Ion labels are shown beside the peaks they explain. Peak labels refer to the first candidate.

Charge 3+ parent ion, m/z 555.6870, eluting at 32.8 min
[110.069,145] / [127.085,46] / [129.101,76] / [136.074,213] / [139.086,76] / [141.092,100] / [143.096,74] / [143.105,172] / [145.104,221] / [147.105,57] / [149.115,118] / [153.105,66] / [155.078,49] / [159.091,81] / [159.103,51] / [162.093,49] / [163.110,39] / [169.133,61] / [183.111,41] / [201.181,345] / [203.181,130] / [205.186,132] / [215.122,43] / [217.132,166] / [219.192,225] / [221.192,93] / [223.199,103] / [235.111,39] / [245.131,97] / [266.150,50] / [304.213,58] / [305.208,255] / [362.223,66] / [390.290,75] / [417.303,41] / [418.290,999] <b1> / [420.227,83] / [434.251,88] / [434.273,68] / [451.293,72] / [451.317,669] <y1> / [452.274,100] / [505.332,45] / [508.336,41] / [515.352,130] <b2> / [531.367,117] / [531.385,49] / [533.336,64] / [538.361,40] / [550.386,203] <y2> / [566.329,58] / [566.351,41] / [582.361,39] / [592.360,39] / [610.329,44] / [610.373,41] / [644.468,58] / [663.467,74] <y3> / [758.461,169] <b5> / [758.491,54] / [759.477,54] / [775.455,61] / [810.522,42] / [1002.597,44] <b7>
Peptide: [iTRAQ8plex]-IPVSGPFLVK[iTRAQ8plex] (confidence 99%)
Modifications: an iTRAQ 8-plex tag on the N-terminus and an iTRAQ 8-plex tag on K10
Formula: C66[13C]14H133N17[15N]2O18
Mass error: -5.7 ppm
Matched intensity: 32%
Bond coverage: 6 of 9
Neutral mass: 1664.039 Da

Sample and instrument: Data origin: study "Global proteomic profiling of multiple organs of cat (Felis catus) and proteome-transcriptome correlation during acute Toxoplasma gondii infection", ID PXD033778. Species: Felis catus. Proteins were subjected to digestion with trypsin. The instrument was TripleTOF 5600.